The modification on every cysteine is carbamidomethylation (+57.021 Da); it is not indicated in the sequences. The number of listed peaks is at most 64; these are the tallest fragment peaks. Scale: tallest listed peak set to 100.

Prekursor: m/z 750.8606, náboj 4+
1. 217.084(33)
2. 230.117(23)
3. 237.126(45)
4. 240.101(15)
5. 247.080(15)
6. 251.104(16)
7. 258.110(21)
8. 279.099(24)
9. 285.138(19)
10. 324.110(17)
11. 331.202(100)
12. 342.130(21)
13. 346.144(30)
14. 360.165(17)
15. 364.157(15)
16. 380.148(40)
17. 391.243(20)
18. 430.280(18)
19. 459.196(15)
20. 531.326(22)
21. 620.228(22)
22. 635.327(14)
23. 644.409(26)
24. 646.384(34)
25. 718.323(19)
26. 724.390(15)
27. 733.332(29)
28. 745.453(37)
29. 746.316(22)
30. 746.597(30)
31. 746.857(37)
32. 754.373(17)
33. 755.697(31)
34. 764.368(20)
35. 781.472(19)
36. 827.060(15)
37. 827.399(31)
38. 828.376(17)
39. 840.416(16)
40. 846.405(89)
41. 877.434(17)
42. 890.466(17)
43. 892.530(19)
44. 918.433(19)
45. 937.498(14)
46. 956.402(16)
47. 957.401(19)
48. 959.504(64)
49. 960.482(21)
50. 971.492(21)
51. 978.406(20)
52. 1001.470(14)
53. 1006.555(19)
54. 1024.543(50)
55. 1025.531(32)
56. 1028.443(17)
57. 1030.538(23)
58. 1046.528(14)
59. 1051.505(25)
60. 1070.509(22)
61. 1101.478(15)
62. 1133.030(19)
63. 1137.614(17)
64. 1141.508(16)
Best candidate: QETYDVYCYVDHLDGDVFHLTVPSK, good, 90%
Theoretical neutral mass: 2999.3647 Da
Precursor mass error: +16.2 ppm
Backbone bonds with an ion: 9 of 24
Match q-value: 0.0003
Protein's organism: Homo sapiens
Fragment matches:
m/z 230.117: a2
m/z 240.101: b2-18
m/z 258.110: b2
m/z 331.202: y3
m/z 342.130: b3-17
m/z 380.148: internal TYD
m/z 620.228: b5-17
m/z 644.409: y6
m/z 746.597: parent-17(4+)
m/z 755.697: y19(3+)
m/z 781.472: y7
m/z 827.060: y21(3+)
m/z 827.399: y21(3+) M+1
m/z 840.416: y15(2+)
m/z 971.492: y17(2+)
m/z 978.406: b16-18(2+)
m/z 1051.505: y18(2+)
m/z 1101.478: b18-18(2+)
m/z 1133.030: y19(2+)

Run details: Taxonomy: Homo sapiens. Conditions of this sample: strain: HK-2; material: cells. For digestion, trypsin was used. Instrument: Q Exactive (fragmentation by HCD).